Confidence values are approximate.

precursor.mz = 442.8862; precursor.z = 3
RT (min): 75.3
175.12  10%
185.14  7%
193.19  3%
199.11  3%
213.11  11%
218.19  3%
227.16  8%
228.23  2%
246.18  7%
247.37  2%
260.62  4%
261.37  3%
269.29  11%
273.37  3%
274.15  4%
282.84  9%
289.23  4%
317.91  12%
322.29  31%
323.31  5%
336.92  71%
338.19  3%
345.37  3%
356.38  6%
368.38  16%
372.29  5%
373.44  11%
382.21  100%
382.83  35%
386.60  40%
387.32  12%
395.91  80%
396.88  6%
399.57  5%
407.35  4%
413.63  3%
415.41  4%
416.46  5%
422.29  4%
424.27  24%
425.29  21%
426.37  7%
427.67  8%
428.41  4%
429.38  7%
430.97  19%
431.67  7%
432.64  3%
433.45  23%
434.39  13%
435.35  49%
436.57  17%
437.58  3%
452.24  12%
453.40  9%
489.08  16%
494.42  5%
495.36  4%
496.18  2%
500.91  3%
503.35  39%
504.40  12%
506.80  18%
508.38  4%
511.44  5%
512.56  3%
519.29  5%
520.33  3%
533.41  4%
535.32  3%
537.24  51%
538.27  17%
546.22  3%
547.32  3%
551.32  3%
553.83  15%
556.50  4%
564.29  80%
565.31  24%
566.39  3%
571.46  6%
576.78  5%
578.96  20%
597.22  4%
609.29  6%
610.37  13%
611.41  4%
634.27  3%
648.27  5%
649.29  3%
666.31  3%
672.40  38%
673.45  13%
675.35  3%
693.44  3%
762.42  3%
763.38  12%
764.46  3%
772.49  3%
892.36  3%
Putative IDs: {"GQHVDPEELFR": "confident"}
Modified residues: none | Formula: C58H87N17O19 | Error: +0.3 ppm | Share of listed intensity explained: 42% | Bond coverage: 8 of 10 | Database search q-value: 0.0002
Assigned peaks: 175.12 -> y1; 269.29 -> b5++; 282.84 -> y4++; 317.91 -> b6++; 322.29 -> y2; 373.44 -> b7-H2O++; 382.21 -> b7++; 395.91 -> y6++; 422.29 -> b4; 424.27 -> y10+++; 435.35 -> y3; 537.24 -> b5; 538.27 -> b5 iso1; 564.29 -> y4; 565.31 -> y4 iso1; 634.27 -> b6; 693.44 -> y5; 763.38 -> b7; 764.46 -> b7 iso1; 892.36 -> b8

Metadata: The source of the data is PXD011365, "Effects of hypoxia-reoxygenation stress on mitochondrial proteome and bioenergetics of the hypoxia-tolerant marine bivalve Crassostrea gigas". Sample from Magallana gigas. Conditions of this sample: material: gill mitochondria; extract: phosphoprotein-enriched mitochondrial proteins. The proteins were cleaved with trypsin. Fragmentation method: CID. Fragment masses are of low resolution, good to about 0.5 m/z.